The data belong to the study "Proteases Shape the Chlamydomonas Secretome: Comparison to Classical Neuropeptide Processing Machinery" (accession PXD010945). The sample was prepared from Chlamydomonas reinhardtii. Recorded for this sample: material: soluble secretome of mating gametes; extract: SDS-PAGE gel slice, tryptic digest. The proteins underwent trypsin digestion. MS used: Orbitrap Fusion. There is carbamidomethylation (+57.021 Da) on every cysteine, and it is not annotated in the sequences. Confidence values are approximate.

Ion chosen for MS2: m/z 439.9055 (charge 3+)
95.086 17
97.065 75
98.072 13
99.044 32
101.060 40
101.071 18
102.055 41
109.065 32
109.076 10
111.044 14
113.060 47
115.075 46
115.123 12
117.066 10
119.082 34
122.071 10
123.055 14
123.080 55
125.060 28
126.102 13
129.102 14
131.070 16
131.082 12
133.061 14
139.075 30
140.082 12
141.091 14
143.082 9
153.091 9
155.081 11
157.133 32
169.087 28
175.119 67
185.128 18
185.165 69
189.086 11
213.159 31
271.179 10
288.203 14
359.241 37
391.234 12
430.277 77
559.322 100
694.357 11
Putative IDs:
1) VITSSDGVEAAIR (prob. 0.99)
Formula: C55H96N16O21
Error: +0.8 ppm
Share of listed intensity explained: 37%
Backbone bonds with an ion: 6 of 12
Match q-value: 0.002
Protein's organism: Chlamydomonas reinhardtii
Observed mass: 1316.695 Da
Assigned peaks: [(175.119, "y1"), (288.203, "y2"), (359.241, "y3"), (430.277, "y4"), (559.322, "y5"), (213.159, "b2"), (271.179, "y2-NH3"), (185.165, "a2"), (102.055, "Imm-E")]